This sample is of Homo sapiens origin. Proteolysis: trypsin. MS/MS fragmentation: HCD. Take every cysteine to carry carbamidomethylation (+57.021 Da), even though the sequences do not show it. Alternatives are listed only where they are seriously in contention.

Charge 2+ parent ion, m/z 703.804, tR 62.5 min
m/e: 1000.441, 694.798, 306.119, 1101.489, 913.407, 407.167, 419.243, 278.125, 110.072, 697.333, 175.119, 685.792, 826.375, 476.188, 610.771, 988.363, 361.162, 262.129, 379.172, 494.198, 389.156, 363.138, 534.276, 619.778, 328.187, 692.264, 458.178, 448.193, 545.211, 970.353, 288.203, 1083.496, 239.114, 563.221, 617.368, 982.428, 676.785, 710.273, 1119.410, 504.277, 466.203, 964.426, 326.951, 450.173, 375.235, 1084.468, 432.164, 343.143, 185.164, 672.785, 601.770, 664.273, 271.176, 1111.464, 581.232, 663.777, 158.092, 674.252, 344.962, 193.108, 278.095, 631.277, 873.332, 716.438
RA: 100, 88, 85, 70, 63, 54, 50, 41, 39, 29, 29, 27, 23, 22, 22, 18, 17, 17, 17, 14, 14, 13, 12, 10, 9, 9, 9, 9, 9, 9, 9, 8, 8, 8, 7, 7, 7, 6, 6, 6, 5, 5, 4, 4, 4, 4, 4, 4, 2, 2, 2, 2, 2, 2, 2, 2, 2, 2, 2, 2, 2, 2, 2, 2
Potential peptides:
#1 (-17.03)-QGHTSSEYDMLR - 99%
PTMs: cyclisation to pyroglutamate on the N-terminus; Calculated mass: 1405.5932 Da; Explained intensity: 82%; Bond coverage: 10 of 11; Protein: Transcription initiation factor TFIID subunit 7-like (TAF7L, Q5H9L4); Protein positions: 311-322; Taxon: Homo sapiens; Order taken from the database: Q1-G2
What each peak is:
mz,ion
1000.441,y8+
694.798,precursor-H2O++
306.119,b3+
1101.489,y9+
913.407,y7+
407.167,b4+
419.243,y3+
278.125,a3+
110.072,imm H
697.333,y5+
175.119,y1+
826.375,y6+
476.188,b5-H2O+
610.771,y10-H2O++
988.363,b9+
379.172,a4+
494.198,b5+
389.156,b4-H2O+
534.276,y4+
619.778,y10++
692.264,b7-H2O+
970.353,b9-H2O+
288.203,y2+
239.114,int(HT)
563.221,b6-H2O+
982.428,y8-H2O+
710.273,b7+
1119.410,b10+
466.203,a5+
1084.468,y9-NH3+
271.176,y2-NH3+
581.232,b6+
158.092,y1-NH3+
873.332,b8+